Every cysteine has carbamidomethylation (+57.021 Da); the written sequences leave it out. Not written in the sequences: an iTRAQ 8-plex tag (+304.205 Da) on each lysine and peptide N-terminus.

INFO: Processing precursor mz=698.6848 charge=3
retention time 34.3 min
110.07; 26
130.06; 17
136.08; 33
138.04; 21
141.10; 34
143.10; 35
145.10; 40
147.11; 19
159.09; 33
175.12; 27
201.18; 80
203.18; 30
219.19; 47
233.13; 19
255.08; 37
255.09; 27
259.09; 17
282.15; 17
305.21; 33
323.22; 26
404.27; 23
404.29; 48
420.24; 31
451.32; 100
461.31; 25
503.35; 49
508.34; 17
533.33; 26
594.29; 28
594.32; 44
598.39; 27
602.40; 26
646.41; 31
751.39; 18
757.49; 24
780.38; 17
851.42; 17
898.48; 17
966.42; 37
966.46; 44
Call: SSDWADMVDGFQK
Match probability: 98%
Theoretical neutral mass: 2093.0349 Da
From protein: Uncharacterized protein (Ahy_B01g051872, A0A445AN76)
Protein's organism: Arachis hypogaea
Observed mass: 2093.033 Da
Order taken from the database: S1-D3, M7-V8, D9-Q12
Interpreted peaks: 159.09: immonium W, 451.32: y_1, 594.32: b_3, 780.38: b_4, 851.42: b_5, 898.48: y_5, 966.46: b_6

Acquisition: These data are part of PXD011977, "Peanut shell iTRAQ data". Organism: Arachis hypogaea. Conditions of this sample: run type: fraction series; material: shell; extract: high-pH reversed-phase peptide fraction; itraq channels: mixed treatment conditions. Proteolysis: trypsin. Data were collected on TripleTOF 5600.